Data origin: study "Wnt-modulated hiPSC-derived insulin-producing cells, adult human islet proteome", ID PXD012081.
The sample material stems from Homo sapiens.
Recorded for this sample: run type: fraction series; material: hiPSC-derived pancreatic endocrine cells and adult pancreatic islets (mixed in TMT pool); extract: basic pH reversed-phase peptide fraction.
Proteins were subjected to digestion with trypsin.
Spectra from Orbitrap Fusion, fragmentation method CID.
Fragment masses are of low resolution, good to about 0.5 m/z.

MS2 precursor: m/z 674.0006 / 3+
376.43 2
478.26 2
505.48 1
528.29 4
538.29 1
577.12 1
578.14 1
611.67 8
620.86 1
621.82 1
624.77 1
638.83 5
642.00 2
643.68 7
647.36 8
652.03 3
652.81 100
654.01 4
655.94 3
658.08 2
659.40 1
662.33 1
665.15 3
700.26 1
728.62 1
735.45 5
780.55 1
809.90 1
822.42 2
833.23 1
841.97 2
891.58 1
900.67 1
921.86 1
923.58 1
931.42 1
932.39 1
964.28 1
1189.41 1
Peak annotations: 735.45 = y5+, 638.83 = y10++, 822.42 = y13++ +RNP, 647.36 = b3+ +(tmt)-M(ox)RN, 643.68 = b9++
Putative peptide: (tmt)-M(ox)RNPAIQNDFSYYR
ID confidence: 90%
Modifications: a TMT 6/10/11-plex tag on the N-terminus and oxidation on M1
Molecular formula: C86[13C]4H135N24[15N]O26S
Mass error: -1.8 ppm
Matched intensity: 15%
Bond coverage: 4 of 13